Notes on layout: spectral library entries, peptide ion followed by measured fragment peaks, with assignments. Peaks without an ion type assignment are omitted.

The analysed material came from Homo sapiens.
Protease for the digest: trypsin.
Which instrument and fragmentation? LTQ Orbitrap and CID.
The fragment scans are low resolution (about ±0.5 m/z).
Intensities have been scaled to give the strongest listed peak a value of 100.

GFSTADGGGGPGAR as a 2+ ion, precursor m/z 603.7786
205.09 9 b2
375.22 9 b4-H2O
456.90 9 y5
458.21 8 y11^2
502.11 17 y12^2
571.07 7 y7
594.91 100 precursor-H2O^2
628.09 9 y8
743.58 37 y9
915.22 8 y11
Confidence: confident, 99%

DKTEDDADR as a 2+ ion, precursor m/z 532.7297
175.04 25 y1
226.22 19 b2-H2O
327.29 14 b3-H2O
361.24 23 y3
475.17 84 y8^2
476.01 91 y4
523.90 100 precursor-H2O^2
589.41 32 b5
590.53 14 b5+i
821.32 62 y7
822.49 21 y7+i
Confidence: confident, 99%